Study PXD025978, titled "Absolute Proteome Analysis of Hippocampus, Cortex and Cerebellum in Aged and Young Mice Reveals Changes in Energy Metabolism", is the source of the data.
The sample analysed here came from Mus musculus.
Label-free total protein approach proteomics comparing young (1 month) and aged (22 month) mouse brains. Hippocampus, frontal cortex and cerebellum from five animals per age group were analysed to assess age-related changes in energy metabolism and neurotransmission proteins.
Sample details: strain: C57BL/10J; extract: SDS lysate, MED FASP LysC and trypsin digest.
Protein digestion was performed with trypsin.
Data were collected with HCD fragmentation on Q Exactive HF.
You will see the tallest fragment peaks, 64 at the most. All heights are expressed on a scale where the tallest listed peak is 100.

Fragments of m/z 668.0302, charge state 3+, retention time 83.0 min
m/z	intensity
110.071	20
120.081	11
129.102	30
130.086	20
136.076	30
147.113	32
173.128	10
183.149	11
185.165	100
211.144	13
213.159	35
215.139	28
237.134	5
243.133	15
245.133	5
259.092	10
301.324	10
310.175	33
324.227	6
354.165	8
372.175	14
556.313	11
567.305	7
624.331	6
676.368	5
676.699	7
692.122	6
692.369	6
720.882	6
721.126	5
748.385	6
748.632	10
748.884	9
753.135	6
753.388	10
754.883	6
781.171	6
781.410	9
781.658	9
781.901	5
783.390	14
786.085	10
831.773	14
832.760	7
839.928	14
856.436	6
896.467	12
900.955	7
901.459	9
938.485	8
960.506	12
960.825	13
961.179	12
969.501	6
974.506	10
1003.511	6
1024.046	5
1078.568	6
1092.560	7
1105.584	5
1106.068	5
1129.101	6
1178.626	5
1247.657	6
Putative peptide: LPLLGPYDSRDDFPLRK
Confidence in the match: very likely, 90%
Other contenders: -
Mass error: +0.2 ppm; Share of listed intensity explained: 26%; Bonds covered: 6 of 16; Protein match: Histone deacetylase 5 (Hdac5, Q9Z2V6); Location: 231-247
Identified fragments: y1 at 147.11, y1-H2O at 129.10, imm Y at 136.08, y1-NH3 at 130.09, y14 2+ at 839.93, y13 2+ at 783.39, b2 at 211.14, y15 2+ at 896.47, imm F at 120.08, a2 at 183.15, y9 2+ at 567.31, b3 at 324.23, y12 2+ at 754.88